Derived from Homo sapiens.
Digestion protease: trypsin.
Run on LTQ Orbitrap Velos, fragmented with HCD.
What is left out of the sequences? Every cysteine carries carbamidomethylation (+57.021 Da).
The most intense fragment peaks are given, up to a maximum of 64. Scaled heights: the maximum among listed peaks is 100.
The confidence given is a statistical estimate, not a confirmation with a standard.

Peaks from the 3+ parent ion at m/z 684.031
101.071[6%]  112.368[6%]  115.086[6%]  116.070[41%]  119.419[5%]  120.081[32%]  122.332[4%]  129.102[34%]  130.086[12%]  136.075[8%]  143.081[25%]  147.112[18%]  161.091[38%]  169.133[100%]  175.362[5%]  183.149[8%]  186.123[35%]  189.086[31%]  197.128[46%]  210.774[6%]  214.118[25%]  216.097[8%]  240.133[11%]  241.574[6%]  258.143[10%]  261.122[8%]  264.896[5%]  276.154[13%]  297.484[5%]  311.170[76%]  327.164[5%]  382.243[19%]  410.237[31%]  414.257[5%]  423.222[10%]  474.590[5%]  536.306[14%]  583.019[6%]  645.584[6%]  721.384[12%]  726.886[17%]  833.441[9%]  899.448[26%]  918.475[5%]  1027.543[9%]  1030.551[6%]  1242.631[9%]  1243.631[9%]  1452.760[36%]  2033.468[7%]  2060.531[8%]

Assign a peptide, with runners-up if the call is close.
- STPVNVPISQKFTDLFEK	99%

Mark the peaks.
m/z 311.170: int. PVN
m/z 161.091: a2
m/z 1452.760: y12
m/z 129.102: y1-H2O
m/z 120.081: imm(F)
m/z 189.086: b2
m/z 410.237: int. PVNV
m/z 899.448: y7
m/z 147.112: y1
m/z 726.886: y12(2+)
m/z 536.306: y4
m/z 276.154: y2
m/z 130.086: y1-NH3
m/z 423.222: y3
m/z 258.143: a3
m/z 1243.631: y10+i
m/z 833.441: y14(2+)
m/z 1027.543: y8
m/z 1242.631: y10
m/z 101.071: imm(Q)

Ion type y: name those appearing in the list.
y1, y2, y3, y4, y7, y8, y10, y12 and y14.

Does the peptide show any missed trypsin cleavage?
1 in total, after K11.